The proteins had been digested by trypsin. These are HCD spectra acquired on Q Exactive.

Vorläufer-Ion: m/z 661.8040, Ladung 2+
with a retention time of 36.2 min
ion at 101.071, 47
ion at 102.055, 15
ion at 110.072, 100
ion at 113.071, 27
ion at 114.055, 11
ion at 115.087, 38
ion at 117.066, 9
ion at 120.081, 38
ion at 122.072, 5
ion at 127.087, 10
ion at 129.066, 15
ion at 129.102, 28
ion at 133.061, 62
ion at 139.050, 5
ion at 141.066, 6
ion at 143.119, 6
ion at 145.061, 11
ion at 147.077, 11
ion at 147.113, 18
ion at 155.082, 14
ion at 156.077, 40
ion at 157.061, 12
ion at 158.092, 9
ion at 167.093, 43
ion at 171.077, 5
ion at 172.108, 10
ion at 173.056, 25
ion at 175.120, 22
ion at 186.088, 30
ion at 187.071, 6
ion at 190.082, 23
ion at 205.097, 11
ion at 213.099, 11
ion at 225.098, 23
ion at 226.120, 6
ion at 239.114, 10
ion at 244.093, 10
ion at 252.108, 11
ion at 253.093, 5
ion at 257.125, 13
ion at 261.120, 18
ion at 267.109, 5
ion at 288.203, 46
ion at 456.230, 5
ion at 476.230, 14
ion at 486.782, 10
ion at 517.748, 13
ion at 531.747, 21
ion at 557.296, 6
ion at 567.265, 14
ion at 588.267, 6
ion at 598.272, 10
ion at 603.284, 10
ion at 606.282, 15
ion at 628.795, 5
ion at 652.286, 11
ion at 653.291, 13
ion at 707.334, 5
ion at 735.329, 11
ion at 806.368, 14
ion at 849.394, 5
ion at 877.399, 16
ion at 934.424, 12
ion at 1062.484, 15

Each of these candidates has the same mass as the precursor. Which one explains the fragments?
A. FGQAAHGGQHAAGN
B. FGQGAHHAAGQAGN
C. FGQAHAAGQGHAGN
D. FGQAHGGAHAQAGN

B.

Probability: 99%
Explained peaks: imm. Q at 101.071 | imm. H at 110.072 | imm. F at 120.081 | y1 at 133.061 | y2-NH3 at 173.056 | y2 at 190.082 | b2 at 205.097 | y3-NH3 at 244.093 | internal QGA at 257.125 | y3 at 261.120 | b11++ at 531.747 | b12++ at 567.265 | y7 at 588.267 | b6 at 598.272 | precursor-NH3++ at 653.291 | a7 at 707.334 | b7 at 735.329 | b8 at 806.368 | b9 at 877.399 | b10 at 934.424 | b11 at 1062.484